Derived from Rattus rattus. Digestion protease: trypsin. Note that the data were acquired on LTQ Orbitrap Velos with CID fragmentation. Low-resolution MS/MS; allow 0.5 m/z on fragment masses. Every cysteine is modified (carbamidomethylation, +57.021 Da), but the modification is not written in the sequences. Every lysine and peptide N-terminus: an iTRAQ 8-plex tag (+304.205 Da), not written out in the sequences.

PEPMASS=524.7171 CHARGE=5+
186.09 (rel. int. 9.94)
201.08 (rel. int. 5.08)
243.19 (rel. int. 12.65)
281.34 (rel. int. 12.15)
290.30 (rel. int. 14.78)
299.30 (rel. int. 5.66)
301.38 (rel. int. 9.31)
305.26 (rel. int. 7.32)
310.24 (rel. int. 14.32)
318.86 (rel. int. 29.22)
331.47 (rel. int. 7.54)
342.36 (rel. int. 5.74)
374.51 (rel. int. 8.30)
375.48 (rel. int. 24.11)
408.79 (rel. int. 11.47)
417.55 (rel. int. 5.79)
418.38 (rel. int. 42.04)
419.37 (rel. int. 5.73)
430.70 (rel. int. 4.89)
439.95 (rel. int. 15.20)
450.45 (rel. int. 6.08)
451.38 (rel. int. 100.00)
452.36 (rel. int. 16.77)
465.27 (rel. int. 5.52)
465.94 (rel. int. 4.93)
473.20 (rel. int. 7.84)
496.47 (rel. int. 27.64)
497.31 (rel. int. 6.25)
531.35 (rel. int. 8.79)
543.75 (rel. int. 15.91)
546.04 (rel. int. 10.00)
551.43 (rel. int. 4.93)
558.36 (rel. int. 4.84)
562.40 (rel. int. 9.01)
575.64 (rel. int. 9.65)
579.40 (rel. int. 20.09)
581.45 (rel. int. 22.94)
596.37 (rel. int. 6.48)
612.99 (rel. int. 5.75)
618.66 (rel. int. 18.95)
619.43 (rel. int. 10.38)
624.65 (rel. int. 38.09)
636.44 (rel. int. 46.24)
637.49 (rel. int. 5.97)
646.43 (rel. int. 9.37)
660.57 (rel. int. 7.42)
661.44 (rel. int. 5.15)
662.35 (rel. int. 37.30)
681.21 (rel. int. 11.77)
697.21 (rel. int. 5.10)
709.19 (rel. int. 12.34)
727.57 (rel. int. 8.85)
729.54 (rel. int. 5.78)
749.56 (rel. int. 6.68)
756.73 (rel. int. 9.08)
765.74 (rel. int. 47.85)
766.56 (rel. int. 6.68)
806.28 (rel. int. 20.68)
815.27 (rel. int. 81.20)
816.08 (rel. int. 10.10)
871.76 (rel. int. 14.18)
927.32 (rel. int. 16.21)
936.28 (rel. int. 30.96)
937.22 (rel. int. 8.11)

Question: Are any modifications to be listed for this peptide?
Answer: No reportable modification.

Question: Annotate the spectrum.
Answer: y2^2 290.30, y3^2 318.86, y4^2 375.48, b1 418.38, b1 isotope 419.37, y5^2 439.95, y1 451.38, y1 isotope 452.36, y6^2 496.47, b2 531.35, y7^2 546.04, y2-NH3 562.40, y2 579.40, y3 636.44, y3 isotope 637.49, b3 646.43, b9^2 660.57, b10^2 709.19, b4-H2O 729.54, y4 749.56, b11^2 765.74, b12^2 815.27, b13^2 871.76, b14-H2O^2 927.32, b14^2 936.28

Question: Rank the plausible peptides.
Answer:
1. IIDTSLTRDPLVIELGQK (99%)

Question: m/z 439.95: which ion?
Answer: m/z: 439.95 | Ion: y5^2 | Description: the last 5 residues (ELGQK), charge 2+